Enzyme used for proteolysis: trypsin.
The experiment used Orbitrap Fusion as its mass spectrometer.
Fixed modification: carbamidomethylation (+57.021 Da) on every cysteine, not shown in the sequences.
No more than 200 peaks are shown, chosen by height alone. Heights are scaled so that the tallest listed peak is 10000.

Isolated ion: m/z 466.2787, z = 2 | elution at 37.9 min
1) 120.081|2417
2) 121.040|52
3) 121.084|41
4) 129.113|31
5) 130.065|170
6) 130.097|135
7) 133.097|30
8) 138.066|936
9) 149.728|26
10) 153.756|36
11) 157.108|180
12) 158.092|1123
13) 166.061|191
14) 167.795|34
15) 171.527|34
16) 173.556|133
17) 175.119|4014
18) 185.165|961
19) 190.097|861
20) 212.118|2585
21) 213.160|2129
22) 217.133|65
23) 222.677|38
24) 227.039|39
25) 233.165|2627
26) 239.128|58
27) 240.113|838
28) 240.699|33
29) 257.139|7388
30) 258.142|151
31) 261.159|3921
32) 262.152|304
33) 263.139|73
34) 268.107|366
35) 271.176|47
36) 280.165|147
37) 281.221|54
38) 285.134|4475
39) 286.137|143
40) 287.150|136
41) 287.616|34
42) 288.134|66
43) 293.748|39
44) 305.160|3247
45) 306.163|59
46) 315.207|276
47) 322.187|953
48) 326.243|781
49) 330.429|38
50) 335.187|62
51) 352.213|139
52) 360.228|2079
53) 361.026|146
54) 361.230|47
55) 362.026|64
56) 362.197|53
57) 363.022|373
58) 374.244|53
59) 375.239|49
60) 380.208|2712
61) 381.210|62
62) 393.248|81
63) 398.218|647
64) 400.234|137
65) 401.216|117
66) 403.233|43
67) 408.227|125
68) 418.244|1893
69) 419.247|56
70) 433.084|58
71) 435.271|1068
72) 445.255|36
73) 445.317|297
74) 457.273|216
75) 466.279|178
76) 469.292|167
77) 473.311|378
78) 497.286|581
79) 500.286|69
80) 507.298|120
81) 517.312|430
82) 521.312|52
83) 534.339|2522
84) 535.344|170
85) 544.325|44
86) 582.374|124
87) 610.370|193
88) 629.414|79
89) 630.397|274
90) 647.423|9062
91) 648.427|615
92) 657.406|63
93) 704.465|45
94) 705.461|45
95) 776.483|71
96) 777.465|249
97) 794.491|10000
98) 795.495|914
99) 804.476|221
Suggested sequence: HFLVLFR - near certain, 99%
Chemical formula: C47H70N12O8
Calculated monoisotopic mass: 930.5440 Da
Precursor mass error: -1.2 ppm
Share of listed intensity explained: 87%
Backbone bonds with an ion: 6 of 6
Peaks accounted for:
| m/z | ion |
|---|---|
| 120.081 | F immonium |
| 121.084 | F immonium iso1 |
| 129.113 | R immonium |
| 157.108 | y(1)-H2O |
| 158.092 | y(1)-NH3 |
| 175.119 | y(1) |
| 185.165 | int LV-CO |
| 213.160 | int LV |
| 233.165 | int FL-CO |
| 257.139 | a(2) |
| 258.142 | a(2) iso1 |
| 261.159 | int FL |
| 285.134 | b(2) |
| 286.137 | b(2) iso1 |
| 305.160 | y(2)-NH3 |
| 306.163 | y(2)-NH3 iso1 |
| 322.187 | y(2) |
| 326.243 | int LVL |
| 360.228 | int FLV |
| 361.230 | int FLV iso1 |
| 380.208 | b(3)-H2O |
| 381.210 | b(3)-H2O iso1 |
| 398.218 | b(3) |
| 418.244 | y(3)-NH3 |
| 419.247 | y(3)-NH3 iso1 |
| 435.271 | y(3) |
| 457.273 | p-H2O 2+ |
| 466.279 | p 2+ |
| 469.292 | a(4) |
| 473.311 | int FLVL |
| 497.286 | b(4) |
| 517.312 | y(4)-NH3 |
| 534.339 | y(4) |
| 535.344 | y(4) iso1 |
| 582.374 | a(5) |
| 610.370 | b(5) |
| 630.397 | y(5)-NH3 |
| 647.423 | y(5) |
| 648.427 | y(5) iso1 |
| 777.465 | y(6)-NH3 |
| 794.491 | y(6) |
| 795.495 | y(6) iso1 |